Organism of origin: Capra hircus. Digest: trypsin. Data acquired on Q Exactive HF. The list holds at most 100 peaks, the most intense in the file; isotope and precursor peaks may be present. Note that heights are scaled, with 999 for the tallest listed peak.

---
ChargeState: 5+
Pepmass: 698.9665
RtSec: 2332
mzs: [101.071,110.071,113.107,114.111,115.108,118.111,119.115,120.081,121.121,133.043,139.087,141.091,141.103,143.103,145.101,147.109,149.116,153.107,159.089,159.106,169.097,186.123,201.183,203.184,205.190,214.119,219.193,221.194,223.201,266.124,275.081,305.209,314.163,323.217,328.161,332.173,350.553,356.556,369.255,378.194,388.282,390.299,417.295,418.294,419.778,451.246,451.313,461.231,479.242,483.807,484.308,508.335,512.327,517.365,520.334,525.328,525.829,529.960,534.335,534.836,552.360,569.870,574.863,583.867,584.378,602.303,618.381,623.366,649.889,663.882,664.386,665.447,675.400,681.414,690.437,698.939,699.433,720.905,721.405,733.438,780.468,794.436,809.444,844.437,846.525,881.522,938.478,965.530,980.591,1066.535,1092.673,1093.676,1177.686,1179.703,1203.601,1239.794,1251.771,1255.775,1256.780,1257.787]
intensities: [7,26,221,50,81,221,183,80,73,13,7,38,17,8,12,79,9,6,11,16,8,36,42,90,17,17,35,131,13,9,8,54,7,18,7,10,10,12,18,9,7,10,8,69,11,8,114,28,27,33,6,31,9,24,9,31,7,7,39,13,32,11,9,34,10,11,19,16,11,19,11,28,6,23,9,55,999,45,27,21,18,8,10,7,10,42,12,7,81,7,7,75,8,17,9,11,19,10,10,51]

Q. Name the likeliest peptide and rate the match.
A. (+304.21)-K(+304.21)TQTVC(+57.02)NFTDGSLVQHQEWDGK(+304.21) (99%)

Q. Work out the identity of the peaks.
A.
101.071 → imm Q
110.071 → imm H
113.107 → tag reporter
114.111 → tag reporter
115.108 → tag reporter
118.111 → tag reporter
119.115 → tag reporter
121.121 → tag reporter
133.043 → imm C(cam)
159.089 → imm W
305.209 → intact tag
369.255 → b1 2+
419.778 → b2 2+
451.313 → y1
461.231 → y5-NH3 2+
483.807 → b3 2+
484.308 → b3 2+ isotope
508.335 → y2
525.328 → b4-H2O 2+
525.829 → b4-H2O 2+ isotope
534.335 → b4 2+
534.836 → b4 2+ isotope
574.863 → b5-H2O 2+
583.867 → b5 2+
602.303 → y7 2+
623.366 → y3
663.882 → b6 2+
664.386 → b6 2+ isotope
720.905 → b7 2+
721.405 → b7 2+ isotope
794.436 → b8 2+
809.444 → y4
844.437 → y12 2+
938.478 → y5
1066.535 → y6
1203.601 → y7

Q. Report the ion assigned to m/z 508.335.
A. That peak, m/z 508.335, is y2: the last 2 residues (GK), charge 1+.

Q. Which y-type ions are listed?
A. y1, y2, y3, y4, y5, y6, y7 and y12.

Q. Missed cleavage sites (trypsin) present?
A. 1 in total, after K1.